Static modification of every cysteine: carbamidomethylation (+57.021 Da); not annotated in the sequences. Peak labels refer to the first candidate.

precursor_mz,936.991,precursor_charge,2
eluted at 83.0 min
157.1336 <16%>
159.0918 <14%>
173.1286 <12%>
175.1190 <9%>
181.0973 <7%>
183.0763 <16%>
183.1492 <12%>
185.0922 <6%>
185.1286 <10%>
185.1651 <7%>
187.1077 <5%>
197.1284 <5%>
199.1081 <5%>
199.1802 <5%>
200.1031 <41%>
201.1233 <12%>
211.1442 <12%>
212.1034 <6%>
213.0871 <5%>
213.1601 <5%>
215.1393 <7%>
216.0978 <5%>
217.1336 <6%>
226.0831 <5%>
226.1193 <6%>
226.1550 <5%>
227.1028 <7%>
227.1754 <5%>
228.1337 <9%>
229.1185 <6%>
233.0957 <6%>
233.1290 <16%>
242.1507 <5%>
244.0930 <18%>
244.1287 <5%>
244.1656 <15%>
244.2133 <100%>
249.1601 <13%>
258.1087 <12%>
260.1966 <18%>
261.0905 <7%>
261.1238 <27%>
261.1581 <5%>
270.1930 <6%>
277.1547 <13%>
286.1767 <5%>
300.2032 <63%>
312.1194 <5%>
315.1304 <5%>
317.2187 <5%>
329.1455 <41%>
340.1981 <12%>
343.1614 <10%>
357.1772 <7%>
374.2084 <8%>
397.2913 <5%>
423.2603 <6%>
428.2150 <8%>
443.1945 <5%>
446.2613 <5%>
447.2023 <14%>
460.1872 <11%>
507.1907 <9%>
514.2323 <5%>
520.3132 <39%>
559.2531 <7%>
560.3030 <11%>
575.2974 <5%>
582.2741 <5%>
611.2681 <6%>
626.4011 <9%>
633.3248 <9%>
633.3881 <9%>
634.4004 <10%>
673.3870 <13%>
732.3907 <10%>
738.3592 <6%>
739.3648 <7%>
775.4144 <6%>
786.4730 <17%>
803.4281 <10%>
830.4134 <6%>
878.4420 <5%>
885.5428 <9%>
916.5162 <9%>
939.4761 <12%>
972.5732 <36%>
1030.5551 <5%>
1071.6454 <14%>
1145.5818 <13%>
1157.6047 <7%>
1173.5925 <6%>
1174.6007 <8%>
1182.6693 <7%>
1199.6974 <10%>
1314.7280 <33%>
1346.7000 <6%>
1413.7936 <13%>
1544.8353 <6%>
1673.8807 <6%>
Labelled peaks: 317.2187 y3; 446.2613 y4; 560.3030 y5; 673.3870 y6; 786.4730 y7; 885.5428 y8; 972.5732 y9; 1071.6454 y10; 1199.6974 y11; 1314.7280 y12; 1413.7936 y13; 1544.8353 y14; 1673.8807 y15; 200.1031 b2; 329.1455 b3; 460.1872 b4; 559.2531 b5; 1182.6693 y11-NH3; 183.0763 b2-NH3; 312.1194 b3-NH3; 286.1767 internal VSV; 315.1304 internal NEA; 343.1614 internal VDQ; 357.1772 internal LNE; 428.2150 internal LNEA
Putative peptide: AQEMVDQVSVLLNEAVK (0.99)
Calculated mass: 1871.9663 Da
Intensity explained: 30%
Backbone bonds with an ion: 13 of 16
Organism: Entamoeba histolytica
Residues whose order the peaks leave open: A1-Q2, A15-K17

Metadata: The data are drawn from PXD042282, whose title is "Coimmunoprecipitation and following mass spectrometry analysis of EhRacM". The sample material stems from Entamoeba histolytica HM-1:IMSS. Digestion enzyme: trypsin. Acquisition was done on Orbitrap Fusion Lumos.